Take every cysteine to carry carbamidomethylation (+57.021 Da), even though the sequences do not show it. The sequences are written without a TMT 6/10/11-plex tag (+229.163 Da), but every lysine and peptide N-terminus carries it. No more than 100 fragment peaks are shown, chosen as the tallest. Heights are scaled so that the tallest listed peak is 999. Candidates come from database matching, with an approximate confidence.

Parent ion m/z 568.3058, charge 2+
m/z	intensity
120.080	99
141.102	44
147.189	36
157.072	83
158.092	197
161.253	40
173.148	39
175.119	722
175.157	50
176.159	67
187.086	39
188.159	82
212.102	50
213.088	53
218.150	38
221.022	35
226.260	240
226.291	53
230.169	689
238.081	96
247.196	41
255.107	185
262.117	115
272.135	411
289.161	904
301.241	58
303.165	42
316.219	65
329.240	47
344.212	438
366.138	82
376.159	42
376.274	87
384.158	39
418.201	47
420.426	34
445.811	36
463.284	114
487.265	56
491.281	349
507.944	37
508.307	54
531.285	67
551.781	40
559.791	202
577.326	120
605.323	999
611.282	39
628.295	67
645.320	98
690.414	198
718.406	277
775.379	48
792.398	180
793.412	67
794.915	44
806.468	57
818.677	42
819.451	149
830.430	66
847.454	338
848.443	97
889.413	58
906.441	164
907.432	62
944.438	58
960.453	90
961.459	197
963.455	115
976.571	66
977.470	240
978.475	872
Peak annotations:
y(1)	175.119
y(2)	289.161
y(3)	418.201
y(4)	531.285
y(6)	792.398
b(1)	344.212
b(2)	491.281
b(3)	605.323
b(4)	718.406
b(5)	847.454
y(1)-NH3	158.092
y(2)-NH3	272.135
y(6)-NH3	775.379
b(5)-NH3	830.430
a(1)	316.219
a(2)	463.284
a(3)	577.326
a(4)	690.414
a(5)	819.451
parent-NH3^2	559.791
FN internal	262.117
F immonium	120.080
intact tag	230.169
Rank 1: NFNLENR (99%)
Formula: C46[13C]4H79N14[15N]O15 | Error: -1.2 ppm | Matched intensity: 61% | Cleavages seen: 6 of 6 | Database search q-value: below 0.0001 | Source protein: NADH dehydrogenase [ubiquinone] 1 alpha subcomplex assembly factor 4 (NDUFAF4, Q9P032) | Species: Homo sapiens | Measured neutral mass: 1134.597 Da | Stretches of unproven order: none

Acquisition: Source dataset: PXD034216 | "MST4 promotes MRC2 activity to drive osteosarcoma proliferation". The sample was taken from Homo sapiens. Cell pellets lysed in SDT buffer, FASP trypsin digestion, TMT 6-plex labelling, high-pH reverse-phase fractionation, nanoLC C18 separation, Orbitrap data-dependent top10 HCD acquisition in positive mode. Recorded for this sample: strain: SaOS-2; material: osteosarcoma cells; tmt mix: MST4 overexpression and empty vector control, three replicates each. Protease used: trypsin. The measurements used Orbitrap Fusion as the mass spectrometer and HCD for fragmentation.